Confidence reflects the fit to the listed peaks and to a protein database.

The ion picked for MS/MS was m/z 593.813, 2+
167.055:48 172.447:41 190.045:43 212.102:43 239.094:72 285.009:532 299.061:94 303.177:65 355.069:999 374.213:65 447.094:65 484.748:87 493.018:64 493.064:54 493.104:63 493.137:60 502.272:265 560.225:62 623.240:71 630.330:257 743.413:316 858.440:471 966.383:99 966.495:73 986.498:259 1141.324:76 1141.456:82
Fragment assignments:
| m/z | ion |
|---|---|
| 303.177 | y3 +GAR |
| 374.213 | y4 +A |
| 502.272 | y5 +Q |
| 630.330 | y6 +Q |
| 743.413 | y7 +L |
| 858.440 | y8 +D |
| 986.498 | y9 +Q |
| 484.748 | y9-H2O++ |
Proposed peptide: VTQDLQQAGAR (0.99)
PTMs: none
Elemental formula: C48H83N17O18
Share of listed intensity explained: 40%
Backbone bonds with an ion: 7 of 10
Protein: Uncharacterized protein (SS50377_18477, V6LES4)
Observed mass: 1185.611 Da

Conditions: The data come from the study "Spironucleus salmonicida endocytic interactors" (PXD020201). Species sampled: Spironucleus salmonicida. Conditions of this sample: extract: native anti-HA co-immunoprecipitation eluate. Digestion: trypsin. The data come from Orbitrap Fusion Lumos.